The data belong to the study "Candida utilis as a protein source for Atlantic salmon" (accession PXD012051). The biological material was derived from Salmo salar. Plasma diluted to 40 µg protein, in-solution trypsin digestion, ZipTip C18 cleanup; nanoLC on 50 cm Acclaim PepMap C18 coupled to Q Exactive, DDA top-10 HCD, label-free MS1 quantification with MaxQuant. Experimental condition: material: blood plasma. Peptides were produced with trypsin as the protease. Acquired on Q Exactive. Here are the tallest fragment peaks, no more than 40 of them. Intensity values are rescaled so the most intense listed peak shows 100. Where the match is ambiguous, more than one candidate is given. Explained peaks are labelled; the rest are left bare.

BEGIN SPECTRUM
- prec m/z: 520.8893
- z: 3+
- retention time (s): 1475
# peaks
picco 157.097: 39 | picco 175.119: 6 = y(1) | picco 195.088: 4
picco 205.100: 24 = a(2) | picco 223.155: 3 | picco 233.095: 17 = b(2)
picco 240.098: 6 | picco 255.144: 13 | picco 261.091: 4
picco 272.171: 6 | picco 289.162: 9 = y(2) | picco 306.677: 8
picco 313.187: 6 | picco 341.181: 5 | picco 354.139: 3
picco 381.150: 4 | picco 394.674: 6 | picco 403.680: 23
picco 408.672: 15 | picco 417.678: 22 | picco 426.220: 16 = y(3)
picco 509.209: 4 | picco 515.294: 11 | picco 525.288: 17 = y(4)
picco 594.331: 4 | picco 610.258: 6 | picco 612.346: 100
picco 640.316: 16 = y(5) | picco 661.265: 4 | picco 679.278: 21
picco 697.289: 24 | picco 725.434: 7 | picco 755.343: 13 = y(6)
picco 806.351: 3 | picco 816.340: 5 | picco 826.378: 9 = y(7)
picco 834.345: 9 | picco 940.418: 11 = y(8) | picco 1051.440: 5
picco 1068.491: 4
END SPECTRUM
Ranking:
* TMMEQNADDVHNR (confidence 99%)
Modifications: none | Chemical formula: C60H97N21O24S2 | Calculated mass: 1559.6457 Da | Intensity explained: 27% | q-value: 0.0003 | Protein match: Apolipoprotein Eb (LOC106605689, A0A1S3RXT3) | Location: 170-182 | Organism: Salmo salar | Order taken from the database: T1-M2, M3-Q5
Probably co-isolated: HGGEQTSHIPSGVPR/3 at m/z 520.26, with b(2) 195.09, y(2) 272.17, b(4) 381.15, b(5) 509.21, y(5) 515.29, b(6) 610.26, y(6) 612.35, b(7) 697.29, y(7) 725.43, b(8) 834.35